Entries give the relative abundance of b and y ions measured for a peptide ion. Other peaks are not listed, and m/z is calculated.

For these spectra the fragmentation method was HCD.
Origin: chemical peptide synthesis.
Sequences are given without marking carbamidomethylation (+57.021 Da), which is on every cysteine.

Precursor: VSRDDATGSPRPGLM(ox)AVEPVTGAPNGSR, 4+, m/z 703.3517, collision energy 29
#1 (175.119 2%) "y1"
#2 (265.638 9%) "y5(2+)"
#3 (380.191 4%) "y8(2+)"
#4 (433.215 3%) "y4"
#5 (445.204 2%) "b9(2+)"
#6 (458.236 2%) "b4"
#7 (470.576 1%) "b14(3+)"
#8 (478.251 36%) "y10(2+)"
#9 (519.588 19%) "b15(3+)"
#10 (530.268 42%) "y5"
#11 (542.773 2%) "y11(2+)"
#12 (543.267 9%) "b16(3+)"
#13 (571.781 4%) "b11(2+)"
#14 (573.263 5%) "b5"
#15 (576.290 5%) "b17(3+)"
#16 (601.305 10%) "y6"
#17 (619.304 2%) "b18(3+)"
#18 (644.300 2%) "b6"
#19 (648.818 2%) "b13(2+)"
#20 (651.655 2%) "b19(3+)"
#21 (658.327 44%) "y7"
#22 (705.360 25%) "b14(2+)"
#23 (718.360 3%) "b21(3+)"
#24 (759.374 61%) "y8"
#25 (778.878 29%) "b15(2+)"
#26 (802.369 2%) "b8"
#27 (814.396 69%) "b16(2+)"
#28 (823.399 2%) "y25(3+)"
#29 (850.419 11%) "b26(3+)"
#30 (858.443 12%) "y9"
#31 (863.931 36%) "b17(2+)"
#32 (889.401 4%) "b9"
#33 (928.452 100%) "b18(2+)"
#34 (955.496 49%) "y10"
#35 (1026.513 9%) "b20(2+)"
#36 (1084.538 10%) "y11"

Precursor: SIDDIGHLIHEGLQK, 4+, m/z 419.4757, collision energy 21
#1 (147.113 1%) "y1"
#2 (201.123 8%) "b2"
#3 (275.171 1%) "y2"
#4 (287.663 1%) "y5(2+)"
#5 (316.150 1%) "b3"
#6 (356.193 2%) "y6(2+)"
#7 (358.873 1%) "y9(3+)"
#8 (367.861 1%) "b10(3+)"
#9 (377.880 1%) "y10(3+)"
#10 (388.255 1%) "y3"
#11 (410.875 1%) "b11(3+)"
#12 (412.735 1%) "y7(2+)"
#13 (415.575 9%) "y11(3+)"
#14 (431.177 1%) "b4"
#15 (445.277 2%) "y4"
#16 (453.917 5%) "y12(3+)"
#17 (469.277 2%) "y8(2+)"
#18 (492.260 100%) "y13(3+)"
#19 (529.954 5%) "y14(3+)"
#20 (537.806 3%) "y9(2+)"
#21 (544.261 1%) "b5"
#22 (551.288 1%) "b10(2+)"
#23 (566.317 17%) "y10(2+)"
#24 (574.320 2%) "y5"
#25 (622.859 7%) "y11(2+)"
#26 (680.373 2%) "y12(2+)"
#27 (711.378 1%) "y6"
#28 (737.886 2%) "y13(2+)"
#29 (824.462 1%) "y7"
#30 (937.547 1%) "y8"

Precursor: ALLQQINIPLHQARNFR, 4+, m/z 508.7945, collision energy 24
#1 (175.119 1%) "y1"
#2 (185.128 29%) "b2"
#3 (298.213 8%) "b3"
#4 (310.167 1%) "y7(3+)"
#5 (332.188 1%) "y5(2+)"
#6 (380.212 16%) "y9(3+)"
#7 (396.217 1%) "y6(2+)"
#8 (417.907 2%) "y10(3+)"
#9 (426.271 3%) "b4"
#10 (455.921 3%) "y11(3+)"
#11 (464.747 3%) "y7(2+)"
#12 (493.616 10%) "y12(3+)"
#13 (521.289 3%) "y8(2+)"
#14 (536.302 17%) "y13(3+)"
#15 (554.330 5%) "b5"
#16 (569.815 100%) "y9(2+)"
#17 (578.989 27%) "y14(3+)"
#18 (592.331 1%) "y4"
#19 (616.683 63%) "y15(3+)"
#20 (626.357 7%) "y10(2+)"
#21 (654.378 2%) "y16(3+)"
#22 (667.414 3%) "b6"
#23 (683.379 19%) "y11(2+)"
#24 (685.401 1%) "b12(2+)"
#25 (739.921 11%) "y12(2+)"
#26 (781.457 7%) "b7"
#27 (803.950 20%) "y13(2+)"
#28 (867.979 1%) "y14(2+)"
#29 (894.541 1%) "b8"

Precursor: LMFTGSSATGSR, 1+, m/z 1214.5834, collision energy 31
#1 (175.119 100%) "y1"
#2 (245.132 30%) "b2"
#3 (262.151 11%) "y2"
#4 (319.172 27%) "y3"
#5 (392.200 11%) "b3"
#6 (420.220 29%) "y4"
#7 (491.257 26%) "y5"
#8 (493.248 11%) "b4"
#9 (550.269 10%) "b5"
#10 (578.289 21%) "y6"
#11 (665.321 17%) "y7"
#12 (722.343 35%) "y8"
#13 (795.371 14%) "b8"
#14 (823.390 15%) "y9"
#15 (896.418 13%) "b9"
#16 (953.440 30%) "b10"
#17 (970.459 14%) "y10"

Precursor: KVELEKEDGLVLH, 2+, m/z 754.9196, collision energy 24
#1 (156.077 100%) "y1"
#2 (269.161 35%) "y2"
#3 (368.229 4%) "y3"
#4 (538.335 11%) "y5"
#5 (599.340 8%) "b5"
#6 (620.843 8%) "b11(2+)"
#7 (641.338 12%) "y11(2+)"
#8 (677.385 9%) "b12(2+)"
#9 (690.872 16%) "y12(2+)"
#10 (782.404 7%) "y7"
#11 (910.499 9%) "y8"
#12 (1039.542 7%) "y9"
#13 (1141.610 5%) "b10"
#14 (1152.626 6%) "y10"
#15 (1240.678 16%) "b11"
#16 (1281.668 8%) "y11"
#17 (1353.762 22%) "b12"

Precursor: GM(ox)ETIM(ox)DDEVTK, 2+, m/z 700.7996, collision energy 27
#1 (147.113 16%) "y1"
#2 (205.064 86%) "b2"
#3 (248.160 41%) "y2"
#4 (334.107 40%) "b3"
#5 (347.229 13%) "y3"
#6 (427.184 3%) "y7(2+)"
#7 (435.154 32%) "b4"
#8 (476.271 12%) "y4"
#9 (483.726 9%) "y8(2+)"
#10 (534.250 3%) "y9(2+)"
#11 (548.238 12%) "b5"
#12 (591.298 15%) "y5"
#13 (598.771 13%) "y10(2+)"
#14 (672.289 10%) "y11(2+)"
#15 (695.274 5%) "b6"
#16 (706.325 42%) "y6"
#17 (810.301 2%) "b7"
#18 (853.361 100%) "y7"
#19 (925.328 2%) "b8"
#20 (966.445 53%) "y8"
#21 (1054.370 3%) "b9"
#22 (1067.493 54%) "y9"
#23 (1153.439 4%) "b10"
#24 (1196.535 61%) "y10"
#25 (1254.486 2%) "b11"

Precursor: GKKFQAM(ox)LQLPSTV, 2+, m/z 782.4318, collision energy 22
#1 (186.124 3%) "b2"
#2 (219.134 6%) "y2"
#3 (306.166 2%) "y3"
#4 (314.219 3%) "b3"
#5 (403.219 100%) "y4"
#6 (461.287 3%) "b4"
#7 (516.303 18%) "y5"
#8 (524.784 2%) "b9(2+)"
#9 (581.326 12%) "b10(2+)"
#10 (589.346 6%) "b5"
#11 (629.852 11%) "b11(2+)"
#12 (644.361 3%) "y6"
#13 (660.383 4%) "b6"
#14 (673.368 19%) "b12(2+)"
#15 (689.874 1%) "y12(2+)"
#16 (723.892 37%) "b13(2+)"
#17 (757.445 4%) "y7"
#18 (807.418 5%) "b7"
#19 (904.481 2%) "y8"
#20 (920.502 5%) "b8"
#21 (975.518 3%) "y9"
#22 (1048.561 14%) "b9"
#23 (1103.577 2%) "y10"
#24 (1161.645 66%) "b10"
#25 (1250.645 1%) "y11"
#26 (1345.730 1%) "b12"
#27 (1378.740 2%) "y12"

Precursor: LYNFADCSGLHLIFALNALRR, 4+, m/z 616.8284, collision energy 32
#1 (175.119 21%) "y1"
#2 (277.155 38%) "b2"
#3 (391.198 15%) "b3"
#4 (480.791 3%) "y8(2+)"
#5 (498.640 3%) "y13(3+)"
#6 (527.651 4%) "y14(3+)"
#7 (537.333 11%) "y9(2+)"
#8 (580.995 32%) "y15(3+)"
#9 (593.875 14%) "y10(2+)"
#10 (619.337 42%) "y16(3+)"
#11 (643.016 45%) "y17(3+)"
#12 (662.404 31%) "y11(2+)"
#13 (692.039 20%) "y18(3+)"
#14 (730.053 4%) "y19(3+)"
#15 (747.457 43%) "y13(2+)"
#16 (784.407 4%) "y20(3+)"
#17 (790.973 77%) "y14(2+)"
#18 (870.988 68%) "y15(2+)"
#19 (928.502 100%) "y16(2+)"
#20 (964.020 85%) "y17(2+)"
#21 (1037.554 12%) "y18(2+)"
#22 (1073.658 4%) "y9"

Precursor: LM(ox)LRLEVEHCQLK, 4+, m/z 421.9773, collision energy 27
#1 (147.113 16%) "y1"
#2 (229.120 2%) "y5(3+)"
#3 (260.197 5%) "y2"
#4 (261.127 3%) "b2"
#5 (265.660 2%) "b4(2+)"
#6 (274.647 2%) "y4(2+)"
#7 (343.176 13%) "y5(2+)"
#8 (386.723 2%) "b6(2+)"
#9 (388.255 4%) "y3"
#10 (407.697 4%) "y6(2+)"
#11 (437.899 2%) "y10(3+)"
#12 (457.232 5%) "y7(2+)"
#13 (475.594 74%) "y11(3+)"
#14 (500.778 2%) "b8(2+)"
#15 (524.606 100%) "y12(3+)"
#16 (548.286 18%) "y4"
#17 (569.308 4%) "b9(2+)"
#18 (578.295 2%) "y9(2+)"
#19 (643.396 2%) "b5"
#20 (649.323 4%) "b10(2+)"
#21 (656.346 2%) "y10(2+)"
#22 (685.345 10%) "y5"
#23 (713.352 6%) "b11(2+)"
#24 (772.439 1%) "b6"
#25 (814.388 3%) "y6"
#26 (871.507 1%) "b7"
#27 (1000.550 1%) "b8"

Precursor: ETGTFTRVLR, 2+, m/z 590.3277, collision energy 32
#1 (175.119 68%) "y1"
#2 (231.098 8%) "b2"
#3 (288.203 8%) "y2"
#4 (322.714 2%) "y5(2+)"
#5 (387.271 12%) "y3"
#6 (389.167 3%) "b4"
#7 (396.248 4%) "y6(2+)"
#8 (446.772 3%) "y7(2+)"
#9 (475.283 11%) "y8(2+)"
#10 (503.272 1%) "b9(2+)"
#11 (525.806 100%) "y9(2+)"
#12 (543.373 1%) "y4"
#13 (644.420 2%) "y5"
#14 (791.489 3%) "y6"
#15 (793.384 5%) "b7"
#16 (892.452 7%) "b8"
#17 (949.558 5%) "y8"
#18 (1005.536 32%) "b9"

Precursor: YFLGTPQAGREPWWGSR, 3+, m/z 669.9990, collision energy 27
#1 (175.119 6%) "y1"
#2 (311.139 32%) "b2"
#3 (424.223 4%) "b3"
#4 (481.245 7%) "b4"
#5 (505.252 1%) "y4"
#6 (565.778 2%) "y9(2+)"
#7 (582.292 2%) "b5"
#8 (665.326 2%) "y11(2+)"
#9 (713.852 35%) "y12(2+)"
#10 (764.376 8%) "y13(2+)"
#11 (788.384 3%) "y6"
#12 (792.887 64%) "y14(2+)"
#13 (849.429 100%) "y15(2+)"
#14 (922.963 14%) "y16(2+)"

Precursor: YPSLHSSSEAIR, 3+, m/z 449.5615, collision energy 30
#1 (175.119 19%) "y1"
#2 (261.123 3%) "b2"
#3 (288.203 4%) "y2"
#4 (359.240 18%) "y3"
#5 (443.723 58%) "y8(2+)"
#6 (488.283 9%) "y4"
#7 (500.265 13%) "y9(2+)"
#8 (543.781 42%) "y10(2+)"
#9 (575.315 23%) "y5"
#10 (592.307 100%) "y11(2+)"
#11 (662.347 30%) "y6"
#12 (749.379 75%) "y7"
#13 (886.438 27%) "y8"
#14 (1086.554 3%) "y10"

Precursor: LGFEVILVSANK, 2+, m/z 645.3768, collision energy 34
#1 (147.113 8%) "y1"
#2 (171.113 17%) "b2"
#3 (261.156 31%) "y2"
#4 (318.181 24%) "b3"
#5 (332.193 20%) "y3"
#6 (419.225 100%) "y4"
#7 (447.224 31%) "b4"
#8 (518.293 69%) "y5"
#9 (546.292 23%) "b5"
#10 (631.377 78%) "y6"
#11 (659.376 14%) "b6"
#12 (744.461 91%) "y7"
#13 (772.460 2%) "b7"
#14 (843.530 55%) "y8"
#15 (972.572 34%) "y9"
#16 (1119.641 7%) "y10"
#17 (1176.662 24%) "y11"

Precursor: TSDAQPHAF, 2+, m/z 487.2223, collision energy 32
#1 (166.086 5%) "y1"
#2 (189.087 33%) "b2"
#3 (236.121 4%) "y4(2+)"
#4 (237.123 3%) "y2"
#5 (304.114 16%) "b3"
#6 (335.669 1%) "y6(2+)"
#7 (369.164 1%) "b7(2+)"
#8 (374.182 21%) "y3"
#9 (375.151 6%) "b4"
#10 (404.683 1%) "b8(2+)"
#11 (436.698 1%) "y8(2+)"
#12 (471.235 100%) "y4"
#13 (503.210 2%) "b5"
#14 (599.294 6%) "y5"
#15 (670.331 21%) "y6"
#16 (737.321 1%) "b7"
#17 (785.358 45%) "y7"
#18 (872.390 21%) "y8"